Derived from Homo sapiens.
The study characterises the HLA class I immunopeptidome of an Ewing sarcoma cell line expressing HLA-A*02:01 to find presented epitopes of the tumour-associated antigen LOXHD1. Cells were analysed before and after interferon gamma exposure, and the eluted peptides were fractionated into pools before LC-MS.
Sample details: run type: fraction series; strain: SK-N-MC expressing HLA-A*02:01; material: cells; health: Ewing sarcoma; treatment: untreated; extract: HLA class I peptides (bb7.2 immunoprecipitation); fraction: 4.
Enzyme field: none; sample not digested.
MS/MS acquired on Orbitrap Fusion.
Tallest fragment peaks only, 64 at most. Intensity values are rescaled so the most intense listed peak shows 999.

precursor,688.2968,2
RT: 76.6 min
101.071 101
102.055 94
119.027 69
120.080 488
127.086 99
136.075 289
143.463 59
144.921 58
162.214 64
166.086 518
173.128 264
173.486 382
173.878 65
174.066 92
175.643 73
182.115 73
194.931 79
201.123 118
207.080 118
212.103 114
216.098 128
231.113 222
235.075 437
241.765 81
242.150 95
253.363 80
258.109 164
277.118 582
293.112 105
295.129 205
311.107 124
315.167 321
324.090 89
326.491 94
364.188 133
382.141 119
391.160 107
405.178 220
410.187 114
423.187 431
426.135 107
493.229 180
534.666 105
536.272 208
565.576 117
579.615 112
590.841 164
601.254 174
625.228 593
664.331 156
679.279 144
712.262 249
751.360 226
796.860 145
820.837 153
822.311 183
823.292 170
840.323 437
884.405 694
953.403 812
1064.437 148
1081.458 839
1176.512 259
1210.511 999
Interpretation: SM[+15.9949]FDQSQIQEF (99%)
Monoisotopic mass: 1374.5762 Da | Error: +2.1 ppm | Source protein: Myosin regulatory light chain 10 (MYL10, Q9BUA6) | Protein positions: 45-55 | Species: Homo sapiens | Measured neutral mass: 1374.579 Da | Order not shown by the fragments: S1-M2, D4-Q5
Ions assigned: Q immonium at 101.071; E immonium at 102.055; F immonium at 120.080; y1 at 166.086; a2 at 207.080; int QS at 216.098; b2 at 235.075; int QI at 242.150; int QE at 258.109; y2-H2O at 277.118; y2 at 295.129; b3 at 382.141; int FDQ at 391.160; y3-H2O at 405.178; y3 at 423.187; y4 at 536.272; b5 at 625.228; y5 at 664.331; b6 at 712.262; y6 at 751.360; b7-H2O at 822.311; b7-NH3 at 823.292; b7 at 840.323; b8 at 953.403; b9-NH3 at 1064.437; b9 at 1081.458; b10 at 1210.511